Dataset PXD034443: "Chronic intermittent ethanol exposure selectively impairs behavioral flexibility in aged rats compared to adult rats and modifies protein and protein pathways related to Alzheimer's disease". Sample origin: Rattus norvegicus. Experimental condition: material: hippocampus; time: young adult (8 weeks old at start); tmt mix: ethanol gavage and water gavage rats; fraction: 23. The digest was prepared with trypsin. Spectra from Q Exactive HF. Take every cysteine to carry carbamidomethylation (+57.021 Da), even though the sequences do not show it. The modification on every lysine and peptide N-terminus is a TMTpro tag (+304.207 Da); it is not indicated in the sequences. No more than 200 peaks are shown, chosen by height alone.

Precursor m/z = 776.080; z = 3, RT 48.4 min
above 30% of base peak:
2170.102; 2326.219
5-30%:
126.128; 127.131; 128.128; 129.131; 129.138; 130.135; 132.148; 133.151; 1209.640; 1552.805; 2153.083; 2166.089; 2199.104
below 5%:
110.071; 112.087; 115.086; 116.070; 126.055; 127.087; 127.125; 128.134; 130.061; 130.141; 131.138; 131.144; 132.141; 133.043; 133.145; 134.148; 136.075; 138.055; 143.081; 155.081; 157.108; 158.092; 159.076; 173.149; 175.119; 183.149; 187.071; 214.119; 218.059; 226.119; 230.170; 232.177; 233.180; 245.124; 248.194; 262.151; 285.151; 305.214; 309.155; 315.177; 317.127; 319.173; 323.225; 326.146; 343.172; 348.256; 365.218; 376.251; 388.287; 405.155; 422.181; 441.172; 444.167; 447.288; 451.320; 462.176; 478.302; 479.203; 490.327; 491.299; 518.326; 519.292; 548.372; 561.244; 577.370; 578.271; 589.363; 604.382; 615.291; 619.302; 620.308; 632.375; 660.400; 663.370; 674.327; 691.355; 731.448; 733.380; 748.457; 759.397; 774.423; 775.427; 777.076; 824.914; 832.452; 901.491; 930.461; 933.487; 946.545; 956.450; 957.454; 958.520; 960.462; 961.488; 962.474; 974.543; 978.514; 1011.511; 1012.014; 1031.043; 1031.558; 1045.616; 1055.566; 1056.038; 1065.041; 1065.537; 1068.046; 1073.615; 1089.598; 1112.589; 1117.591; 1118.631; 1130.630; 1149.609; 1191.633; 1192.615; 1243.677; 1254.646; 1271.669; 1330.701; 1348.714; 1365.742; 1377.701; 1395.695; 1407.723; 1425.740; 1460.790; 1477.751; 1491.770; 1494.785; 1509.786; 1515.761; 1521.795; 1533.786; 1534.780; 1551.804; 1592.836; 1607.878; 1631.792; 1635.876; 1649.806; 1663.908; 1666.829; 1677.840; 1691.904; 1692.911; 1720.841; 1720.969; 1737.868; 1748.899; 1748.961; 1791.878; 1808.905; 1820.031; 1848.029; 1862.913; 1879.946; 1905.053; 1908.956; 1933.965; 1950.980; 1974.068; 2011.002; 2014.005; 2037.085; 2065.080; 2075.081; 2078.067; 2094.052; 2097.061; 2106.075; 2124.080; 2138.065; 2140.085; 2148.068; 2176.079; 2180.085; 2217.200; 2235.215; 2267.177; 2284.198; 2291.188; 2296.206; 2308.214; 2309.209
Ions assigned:
112.087 → imm(R-NH3)
126.128 → reporter ion
127.125 → reporter ion
127.131 → reporter ion
128.128 → reporter ion
128.134 → reporter ion
129.131 → reporter ion
129.138 → reporter ion
130.135 → reporter ion
130.141 → reporter ion
131.138 → reporter ion
131.144 → reporter ion
132.141 → reporter ion
132.148 → reporter ion
133.043 → imm(C(cam))
133.145 → reporter ion
133.151 → reporter ion
134.148 → reporter ion
157.108 → y1-H2O
158.092 → y1-NH3
175.119 → y1
245.124 → y2-NH3
262.151 → y2
305.214 → intact tag
348.256 → a1
376.251 → b1
405.155 → y3-NH3
422.181 → y3
447.288 → b2
462.176 → y4-NH3
479.203 → y4
490.327 → a3
518.326 → b3
561.244 → y5-NH3
578.271 → y5
589.363 → b4
660.400 → b5
674.327 → y6-NH3
691.355 → y6
824.914 → y16-H2O++
832.452 → b7
901.491 → y8
958.520 → y9
961.488 → b8
1055.566 → y10
1068.046 → b20-NH3++
1089.598 → a9
1112.589 → y11
1117.591 → b9
1191.633 → y12-H2O
1192.615 → y12-NH3
1209.640 → y12
1243.677 → a11
1254.646 → b11-NH3
1271.669 → b11
1348.714 → y13-NH3
1365.742 → y13
1407.723 → b13-H2O
1425.740 → b13
1477.751 → y14-NH3
1494.785 → y14
1533.786 → y15-H2O
1534.780 → y15-H2O M+1
1551.804 → y15
1607.878 → a15
1635.876 → b15
1649.806 → y16-NH3
1666.829 → y16
1720.841 → y17-NH3
1720.969 → a16
1737.868 → y17
1748.961 → b16
1791.878 → y18-NH3
1808.905 → y18
1820.031 → a17
1848.029 → b17
1862.913 → y19-NH3
1879.946 → y19
1905.053 → b18
1933.965 → y20-NH3
1950.980 → y20
2037.085 → a19
2065.080 → b19
2326.219 → precursor
Possible sequences: {"AAAAADGERPGPGPLLVGCSR": 0.99}
PTMs: only the fixed ones; Chemical formula: C92[13C]7H165N29[15N]2O31S; Calculated monoisotopic mass: 2325.2184 Da; Cleavages seen: 19 of 20; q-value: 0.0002; Protein: FMR1 autosomal homolog 2 (Fxr2, A0A8J8YNR6); Protein's organism: Rattus norvegicus